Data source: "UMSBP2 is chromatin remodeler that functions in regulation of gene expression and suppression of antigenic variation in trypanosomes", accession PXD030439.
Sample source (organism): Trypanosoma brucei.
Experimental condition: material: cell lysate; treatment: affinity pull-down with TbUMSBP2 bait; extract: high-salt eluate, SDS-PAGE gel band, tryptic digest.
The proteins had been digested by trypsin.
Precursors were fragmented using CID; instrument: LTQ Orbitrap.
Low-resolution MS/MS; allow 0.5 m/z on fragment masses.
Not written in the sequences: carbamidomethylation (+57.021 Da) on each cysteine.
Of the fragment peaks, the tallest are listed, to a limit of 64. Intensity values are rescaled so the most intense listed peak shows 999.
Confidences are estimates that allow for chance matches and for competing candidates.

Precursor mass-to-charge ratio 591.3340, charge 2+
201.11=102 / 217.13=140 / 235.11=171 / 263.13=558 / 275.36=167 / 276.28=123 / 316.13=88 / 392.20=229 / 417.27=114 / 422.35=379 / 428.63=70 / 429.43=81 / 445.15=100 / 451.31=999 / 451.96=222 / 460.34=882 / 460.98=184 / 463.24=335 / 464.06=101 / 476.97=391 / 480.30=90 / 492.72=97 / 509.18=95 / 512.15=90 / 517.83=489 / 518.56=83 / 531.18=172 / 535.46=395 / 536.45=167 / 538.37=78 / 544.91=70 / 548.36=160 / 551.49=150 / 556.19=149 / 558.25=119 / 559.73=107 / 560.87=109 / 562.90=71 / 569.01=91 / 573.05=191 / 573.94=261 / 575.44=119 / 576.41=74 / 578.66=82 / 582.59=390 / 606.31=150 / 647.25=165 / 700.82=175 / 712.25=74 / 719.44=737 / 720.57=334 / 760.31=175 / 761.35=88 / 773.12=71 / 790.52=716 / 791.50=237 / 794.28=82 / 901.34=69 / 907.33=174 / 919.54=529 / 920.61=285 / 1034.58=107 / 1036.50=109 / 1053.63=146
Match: FDEAIALFKK (confidence 0.99)
Modifications: none | Calculated mass: 1180.6492 Da | Error: +3.6 ppm | Intensity explained: 60% | Bond coverage: 8 of 9 | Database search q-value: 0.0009 | Species: Trypanosoma brucei
Fragment assignments: a2 (235.11) | b2 (263.13) | y2 (275.36) | b3 (392.20) | y3 (422.35) | b4-H2O (445.15) | y8 2+ (460.34) | b4 (463.24) | b4 isotope (464.06) | y9 2+ (517.83) | y4 (535.46) | y4 isotope (536.45) | b5-H2O (558.25) | parent-H2O 2+ (582.59) | y5 (606.31) | b6 (647.25) | y6 (719.44) | y6 isotope (720.57) | b7 (760.31) | b7 isotope (761.35) | y7 (790.52) | y7 isotope (791.50) | y8-H2O (901.34) | b8 (907.33) | y8 (919.54) | y8 isotope (920.61) | y9 (1034.58)